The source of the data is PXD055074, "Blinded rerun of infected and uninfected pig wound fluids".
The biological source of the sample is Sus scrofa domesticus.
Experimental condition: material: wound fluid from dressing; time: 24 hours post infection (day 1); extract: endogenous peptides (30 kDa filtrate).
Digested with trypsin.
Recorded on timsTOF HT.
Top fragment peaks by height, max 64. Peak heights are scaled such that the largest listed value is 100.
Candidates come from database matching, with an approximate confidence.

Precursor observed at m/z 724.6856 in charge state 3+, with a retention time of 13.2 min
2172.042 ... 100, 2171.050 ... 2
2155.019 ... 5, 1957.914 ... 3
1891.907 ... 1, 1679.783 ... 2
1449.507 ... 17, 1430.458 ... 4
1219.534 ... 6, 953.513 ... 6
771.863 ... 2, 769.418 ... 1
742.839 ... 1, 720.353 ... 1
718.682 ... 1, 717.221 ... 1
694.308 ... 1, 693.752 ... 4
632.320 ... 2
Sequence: TLAAHHPDDFNPSVHASLDK, 60%
Peak identities: 769.42: y7, 953.51: y9, 1957.91: y18, 1219.53: b11, 742.84: b14-H2O^2, 718.68: precursor-H2O^3, 2172.04: precursor